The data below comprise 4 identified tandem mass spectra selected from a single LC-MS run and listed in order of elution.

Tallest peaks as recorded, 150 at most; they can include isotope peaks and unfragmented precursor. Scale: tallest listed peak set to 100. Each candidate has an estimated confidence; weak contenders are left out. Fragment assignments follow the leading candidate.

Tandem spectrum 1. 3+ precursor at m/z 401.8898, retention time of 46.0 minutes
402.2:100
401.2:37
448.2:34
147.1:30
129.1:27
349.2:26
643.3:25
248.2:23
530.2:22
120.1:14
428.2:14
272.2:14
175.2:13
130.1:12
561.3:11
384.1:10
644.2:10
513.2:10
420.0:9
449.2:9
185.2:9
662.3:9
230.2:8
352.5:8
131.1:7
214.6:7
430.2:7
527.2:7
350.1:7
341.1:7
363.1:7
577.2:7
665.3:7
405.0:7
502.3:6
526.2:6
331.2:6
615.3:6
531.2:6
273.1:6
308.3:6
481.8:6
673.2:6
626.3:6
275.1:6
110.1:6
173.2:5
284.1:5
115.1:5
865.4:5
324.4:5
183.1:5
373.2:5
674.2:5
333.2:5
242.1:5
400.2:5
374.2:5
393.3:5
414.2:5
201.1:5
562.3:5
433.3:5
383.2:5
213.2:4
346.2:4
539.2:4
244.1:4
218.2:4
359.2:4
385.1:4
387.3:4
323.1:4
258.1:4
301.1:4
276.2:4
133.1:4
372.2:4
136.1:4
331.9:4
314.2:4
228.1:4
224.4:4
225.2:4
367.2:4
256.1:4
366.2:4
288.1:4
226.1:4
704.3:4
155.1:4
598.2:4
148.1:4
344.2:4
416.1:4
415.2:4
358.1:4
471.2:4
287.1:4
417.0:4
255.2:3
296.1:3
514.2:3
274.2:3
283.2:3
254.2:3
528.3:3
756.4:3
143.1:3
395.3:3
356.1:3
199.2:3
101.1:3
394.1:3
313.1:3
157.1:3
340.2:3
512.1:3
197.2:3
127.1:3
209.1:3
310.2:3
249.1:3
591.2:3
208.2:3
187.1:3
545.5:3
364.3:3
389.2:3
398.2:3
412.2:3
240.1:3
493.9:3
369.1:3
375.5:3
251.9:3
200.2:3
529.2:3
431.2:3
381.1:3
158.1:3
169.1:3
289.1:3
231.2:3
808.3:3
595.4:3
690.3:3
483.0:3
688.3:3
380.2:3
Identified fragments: y1-H2O at 129.1, y1 at 147.1, y3^2 at 175.2, b2 or y2-H2O at 230.2, y2 at 248.2, b3-H2O at 340.2, y3 at 349.2, y3 M+1 at 350.1, b3 at 358.1, y7^2 at 395.3, b8^2 at 428.2, y4 at 448.2, y4 M+1 at 449.2, b5 at 530.2, b5 M+1 at 531.2, y10^2 at 545.5, y5 at 561.3, y5 M+1 at 562.3, b6 at 643.3, b6 M+1 at 644.2, b7 at 756.4
Sequence: NDKGDIIVTTK, probability 0.99
Molecular formula: C51H90N14O19
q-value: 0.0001
Order not fixed by the main ion series: D2-K3

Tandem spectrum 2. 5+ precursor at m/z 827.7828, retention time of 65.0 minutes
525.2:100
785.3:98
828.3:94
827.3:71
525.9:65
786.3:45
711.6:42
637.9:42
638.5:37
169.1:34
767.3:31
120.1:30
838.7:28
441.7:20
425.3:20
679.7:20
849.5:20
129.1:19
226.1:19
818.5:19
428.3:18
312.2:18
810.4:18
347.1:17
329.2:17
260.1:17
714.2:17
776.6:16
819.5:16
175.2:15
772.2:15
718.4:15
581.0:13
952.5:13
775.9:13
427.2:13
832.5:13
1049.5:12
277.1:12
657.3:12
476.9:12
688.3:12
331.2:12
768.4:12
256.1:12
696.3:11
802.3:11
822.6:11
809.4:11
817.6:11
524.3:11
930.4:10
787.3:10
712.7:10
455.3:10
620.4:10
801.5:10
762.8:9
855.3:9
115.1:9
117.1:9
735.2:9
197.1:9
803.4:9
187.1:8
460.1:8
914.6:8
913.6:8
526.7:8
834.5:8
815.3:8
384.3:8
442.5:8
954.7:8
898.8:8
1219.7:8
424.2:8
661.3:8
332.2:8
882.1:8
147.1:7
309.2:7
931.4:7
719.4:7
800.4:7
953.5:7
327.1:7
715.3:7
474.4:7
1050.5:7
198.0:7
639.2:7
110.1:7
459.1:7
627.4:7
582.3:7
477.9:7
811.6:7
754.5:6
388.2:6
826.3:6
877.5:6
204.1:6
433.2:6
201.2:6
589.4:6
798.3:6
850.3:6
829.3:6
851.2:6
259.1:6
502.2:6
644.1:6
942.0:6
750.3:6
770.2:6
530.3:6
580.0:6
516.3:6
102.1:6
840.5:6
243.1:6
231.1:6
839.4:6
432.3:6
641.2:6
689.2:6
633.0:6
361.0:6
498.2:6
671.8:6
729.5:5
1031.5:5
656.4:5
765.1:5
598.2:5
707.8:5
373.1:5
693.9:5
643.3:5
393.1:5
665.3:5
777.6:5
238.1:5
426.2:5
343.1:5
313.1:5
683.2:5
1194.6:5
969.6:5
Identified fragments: imm(H) at 110.1, a2 at 117.1, imm(F) at 120.1, y1 at 175.2, y2 at 312.2, b4 at 331.2, y3 at 425.3, y3 M+1 at 426.2, y7^2 at 428.3, b10^2 at 441.7, y8^2 at 476.9, y4 at 524.3, y9^2 at 525.2, b7 at 627.4, y11^2 at 637.9, y5 at 661.3, b8-H2O at 696.3, y12^2 at 711.6, b8 at 714.2, b8 M+1 at 715.3, y6 at 718.4, y6 M+1 at 719.4, b9-H2O at 767.3, b9-H2O M+1 at 768.4, b9 at 785.3, b9 M+1 at 786.3, y14^2 at 849.5, y7 at 855.3, y8 at 952.5, y8 M+1 at 953.5, y9 at 1049.5, y9 M+1 at 1050.5
Sequence: GSGEKPASAPVDDTESLHSQGEEEFEM(ox)PQPPHGHVLHR, probability 0.99
Molecular formula: C175H264N52O63S
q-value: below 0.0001
Order not fixed by the main ion series: G1-E4, K5-A7, V11-E24, F25-E26, P28-Q29

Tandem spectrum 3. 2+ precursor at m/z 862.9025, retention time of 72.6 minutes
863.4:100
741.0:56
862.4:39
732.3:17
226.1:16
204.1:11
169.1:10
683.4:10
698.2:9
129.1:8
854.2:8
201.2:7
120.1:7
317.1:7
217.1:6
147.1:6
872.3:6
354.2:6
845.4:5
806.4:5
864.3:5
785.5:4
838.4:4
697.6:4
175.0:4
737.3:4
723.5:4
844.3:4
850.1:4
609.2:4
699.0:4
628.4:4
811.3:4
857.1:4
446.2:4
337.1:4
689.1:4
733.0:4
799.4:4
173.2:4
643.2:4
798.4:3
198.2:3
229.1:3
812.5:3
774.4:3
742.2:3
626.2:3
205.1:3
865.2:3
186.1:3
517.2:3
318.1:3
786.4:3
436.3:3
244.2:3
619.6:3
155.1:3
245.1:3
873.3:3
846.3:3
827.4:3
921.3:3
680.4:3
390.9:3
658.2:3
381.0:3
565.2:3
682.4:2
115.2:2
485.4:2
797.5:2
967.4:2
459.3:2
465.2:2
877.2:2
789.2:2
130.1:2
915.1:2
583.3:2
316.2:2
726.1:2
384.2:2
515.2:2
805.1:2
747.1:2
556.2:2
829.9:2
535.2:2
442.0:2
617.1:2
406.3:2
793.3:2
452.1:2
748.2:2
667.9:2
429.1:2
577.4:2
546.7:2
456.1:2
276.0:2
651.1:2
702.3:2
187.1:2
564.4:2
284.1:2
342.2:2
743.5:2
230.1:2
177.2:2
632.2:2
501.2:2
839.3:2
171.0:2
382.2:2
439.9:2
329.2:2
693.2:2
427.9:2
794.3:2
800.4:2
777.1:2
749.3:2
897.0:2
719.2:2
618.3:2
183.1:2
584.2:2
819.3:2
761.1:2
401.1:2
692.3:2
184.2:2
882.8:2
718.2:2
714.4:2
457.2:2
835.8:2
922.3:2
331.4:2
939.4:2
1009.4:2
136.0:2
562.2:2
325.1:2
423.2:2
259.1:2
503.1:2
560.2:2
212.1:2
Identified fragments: y1-H2O at 129.1, imm(Y) at 136.0, y1 at 147.1, y2 at 204.1, a2 at 217.1, y3 at 317.1, b3 at 342.2, y4 at 446.2, y5 at 609.2, y11-H2O^2 at 683.4, y12-H2O^2 or y12-NH3^2 at 732.3, y6 at 737.3, y12^2 at 741.0, y13^2 at 806.4, y7 at 838.4, y7 M+1 at 839.3, parent-H2O^2 at 854.2, y8 at 967.4
Sequence: LMPQQC(cam)ETQYELGK, probability 0.99
Molecular formula: C73H117N19O25S2
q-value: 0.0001
Order not fixed by the main ion series: Q4-C6

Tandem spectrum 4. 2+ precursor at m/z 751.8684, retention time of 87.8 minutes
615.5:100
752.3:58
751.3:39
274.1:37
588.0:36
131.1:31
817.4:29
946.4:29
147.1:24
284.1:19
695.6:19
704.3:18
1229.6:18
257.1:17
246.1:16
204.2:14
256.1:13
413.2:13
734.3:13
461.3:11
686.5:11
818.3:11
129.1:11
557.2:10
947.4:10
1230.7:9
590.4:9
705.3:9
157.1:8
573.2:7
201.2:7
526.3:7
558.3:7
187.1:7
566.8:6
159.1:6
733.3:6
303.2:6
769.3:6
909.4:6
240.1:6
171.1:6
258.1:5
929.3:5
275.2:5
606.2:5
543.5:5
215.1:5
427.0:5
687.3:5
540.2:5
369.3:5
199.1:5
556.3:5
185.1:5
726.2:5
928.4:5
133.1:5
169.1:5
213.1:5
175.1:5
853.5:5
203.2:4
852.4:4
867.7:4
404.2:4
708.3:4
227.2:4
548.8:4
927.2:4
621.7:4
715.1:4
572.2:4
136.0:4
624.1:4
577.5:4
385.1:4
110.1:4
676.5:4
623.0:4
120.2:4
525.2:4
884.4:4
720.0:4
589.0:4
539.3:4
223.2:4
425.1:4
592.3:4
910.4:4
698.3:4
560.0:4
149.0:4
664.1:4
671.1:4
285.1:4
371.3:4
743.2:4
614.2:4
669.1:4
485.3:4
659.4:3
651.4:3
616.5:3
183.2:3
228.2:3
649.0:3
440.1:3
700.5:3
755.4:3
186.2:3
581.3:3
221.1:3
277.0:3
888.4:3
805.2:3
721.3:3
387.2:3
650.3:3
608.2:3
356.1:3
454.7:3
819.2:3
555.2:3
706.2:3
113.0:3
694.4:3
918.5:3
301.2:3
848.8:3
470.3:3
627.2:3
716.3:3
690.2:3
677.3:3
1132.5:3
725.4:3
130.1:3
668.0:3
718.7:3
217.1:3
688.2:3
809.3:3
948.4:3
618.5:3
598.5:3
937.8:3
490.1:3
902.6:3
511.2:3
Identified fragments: y1-H2O at 129.1, y1 at 147.1, imm(W) at 159.1, y2-NH3 at 187.1, y2 at 204.2, a2 at 246.1, b2-H2O at 256.1, b2-NH3 at 257.1, b2 at 274.1, y3 at 303.2, b3 at 371.3, y4-NH3 at 387.2, y4 at 404.2, y5 at 461.3, b4-H2O at 539.3, b4 at 557.2, y6 at 590.4, y11^2 at 615.5, y12^2 at 695.6, y7 at 704.3, y7 M+1 at 705.3, y8 at 817.4, y8 M+1 at 818.3, y9 at 946.4, y9 M+1 at 947.4, y11 at 1229.6, y11 M+1 at 1230.7
Sequence: IC(cam)PWELNEGTVGK, probability 0.99
Molecular formula: C66H103N17O21S
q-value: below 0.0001
Order not fixed by the main ion series: none

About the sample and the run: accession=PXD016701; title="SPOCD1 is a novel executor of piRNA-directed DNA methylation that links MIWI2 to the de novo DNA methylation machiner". The sample originates from Mus musculus. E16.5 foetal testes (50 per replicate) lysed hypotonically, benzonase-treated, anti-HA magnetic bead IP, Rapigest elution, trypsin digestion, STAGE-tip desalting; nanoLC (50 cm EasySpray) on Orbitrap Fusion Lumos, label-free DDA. The sample: material: foetal testis; time: embryonic day 16.5; genotype: Spocd1 HA-tagged (Spocd1HA/+); treatment: benzonase; extract: anti-HA immunoprecipitation. Protease for the digest: trypsin. The instrument was Orbitrap Fusion Lumos, and the fragmentation method was HCD. Low-resolution MS/MS; allow 0.5 m/z on fragment masses.